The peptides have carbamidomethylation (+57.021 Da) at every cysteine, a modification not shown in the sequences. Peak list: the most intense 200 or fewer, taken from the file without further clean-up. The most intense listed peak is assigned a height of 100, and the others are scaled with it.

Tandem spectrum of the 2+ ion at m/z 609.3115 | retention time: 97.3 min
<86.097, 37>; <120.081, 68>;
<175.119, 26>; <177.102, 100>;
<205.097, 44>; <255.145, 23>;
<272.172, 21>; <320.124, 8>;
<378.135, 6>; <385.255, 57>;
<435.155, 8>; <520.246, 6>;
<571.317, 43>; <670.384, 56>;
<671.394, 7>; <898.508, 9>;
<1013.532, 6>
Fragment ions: 86.097 = imm. L/I, 120.081 = imm. F, 175.119 = y1, 177.102 = a2, 205.097 = b2, 255.145 = y2-NH3, 272.172 = y2, 320.124 = b3, 385.255 = y3, 435.155 = b4, 571.317 = y5, 670.384 = y6, 898.508 = y8, 1013.532 = y9
Potential peptides:
1. GFDDIVADLPR 0.99
PTMs: none; Formula: C54H84N14O18; Calculated mass: 1216.6088 Da; Intensity explained: 96%; Bond coverage: 8 of 10; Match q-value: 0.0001; Precursor neutral mass: 1216.608 Da

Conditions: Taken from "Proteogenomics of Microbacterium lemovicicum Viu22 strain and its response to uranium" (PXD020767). Source species: Microbacterium sp. LEw-1055. Recorded for this sample: strain: Viu22. The digestion used trypsin. Recorded on Q Exactive HF.